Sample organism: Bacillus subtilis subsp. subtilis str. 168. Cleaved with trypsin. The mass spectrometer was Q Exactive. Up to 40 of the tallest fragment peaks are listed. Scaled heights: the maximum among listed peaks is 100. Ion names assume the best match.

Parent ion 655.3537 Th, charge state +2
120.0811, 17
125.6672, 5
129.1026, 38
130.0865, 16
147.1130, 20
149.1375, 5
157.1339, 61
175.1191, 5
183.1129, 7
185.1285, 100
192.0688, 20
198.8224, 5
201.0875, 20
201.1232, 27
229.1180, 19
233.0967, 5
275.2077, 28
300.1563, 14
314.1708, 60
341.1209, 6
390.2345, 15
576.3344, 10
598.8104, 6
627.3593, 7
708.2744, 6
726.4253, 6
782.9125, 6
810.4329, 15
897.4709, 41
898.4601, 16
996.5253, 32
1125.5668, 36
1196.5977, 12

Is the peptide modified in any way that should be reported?
None to report.

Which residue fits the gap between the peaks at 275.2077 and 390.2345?
Difference 115.0268, in line with aspartate (D) (residue mass 115.0269).

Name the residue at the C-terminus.
Lysine, i.e. K.

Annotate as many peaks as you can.
147.11 = y1 +K | 275.21 = y2 +K | 390.23 = y3 +D | 576.33 = y5 +SV | 810.43 = y7 +SF | 897.47 = y8 +S | 996.53 = y9 +V | 1125.57 = y10 +E | 598.81 = y11²⁺ +A | 185.13 = b2 +IA | 314.17 = b3 +E | 129.10 = y1-H2O | 130.09 = y1-NH3 | 157.13 = a2 | 201.09 = internal AE | 201.12 = internal EV-CO | 229.12 = internal EV | 300.16 = internal AEV | 120.08 = imm F

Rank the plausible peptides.
IAEVSSFSVDKK (secure)

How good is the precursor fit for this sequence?
The theoretical m/z is 655.3535, which gives an error of +0.2 ppm.

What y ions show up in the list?
y1, y2, y3, y5, y7, y8, y9, y10 and y11.

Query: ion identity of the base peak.
At m/z 185.1285: b2, corresponding to the first 2 residues (IA), charge 1+.